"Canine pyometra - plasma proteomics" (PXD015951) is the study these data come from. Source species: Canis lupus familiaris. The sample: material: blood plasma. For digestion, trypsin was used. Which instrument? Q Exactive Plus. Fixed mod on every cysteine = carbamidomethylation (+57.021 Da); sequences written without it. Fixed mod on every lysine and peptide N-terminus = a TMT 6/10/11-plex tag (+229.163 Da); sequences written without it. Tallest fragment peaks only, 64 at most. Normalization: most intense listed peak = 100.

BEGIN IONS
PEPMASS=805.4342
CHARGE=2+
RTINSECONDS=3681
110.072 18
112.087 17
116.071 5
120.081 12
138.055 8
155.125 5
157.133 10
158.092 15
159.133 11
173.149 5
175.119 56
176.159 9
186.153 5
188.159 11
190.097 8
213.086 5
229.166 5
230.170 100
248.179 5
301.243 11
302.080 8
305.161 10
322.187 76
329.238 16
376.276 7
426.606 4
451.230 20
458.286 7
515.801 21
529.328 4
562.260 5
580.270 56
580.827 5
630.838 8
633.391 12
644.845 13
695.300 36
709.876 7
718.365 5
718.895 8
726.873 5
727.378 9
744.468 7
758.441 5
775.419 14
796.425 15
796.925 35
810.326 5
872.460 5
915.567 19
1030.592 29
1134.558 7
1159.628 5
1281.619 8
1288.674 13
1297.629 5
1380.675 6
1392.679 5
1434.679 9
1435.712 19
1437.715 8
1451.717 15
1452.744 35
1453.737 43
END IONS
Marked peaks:
y1 +R	175.119
y2 +F	322.187
y3 +E	451.230
y4 +E	580.270
y5 +D	695.300
y6 +D	810.326
y8 +NK	1281.619
b1 +V	329.238
b4 +NKD	915.567
b4²⁺	458.286
b5 +D	1030.592
b5²⁺	515.801
b6 +E	1159.628
b7 +E	1288.674
b7²⁺	644.845
y1-NH3	158.092
y2-NH3	305.161
y4-H2O	562.260
a1	301.243
precursor-H2O²⁺	796.425
precursor-NH3²⁺	796.925
R-NH3 immonium	112.087
F immonium	120.081
cleaved tag	230.170
Top candidate: VNKDDEEFR [99%]
Mods: only the fixed ones | Formula: C64[13C]8H114N16[15N]2O23 | Error: +1.6 ppm | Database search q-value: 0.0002 | Stretches of unproven order: N2-K3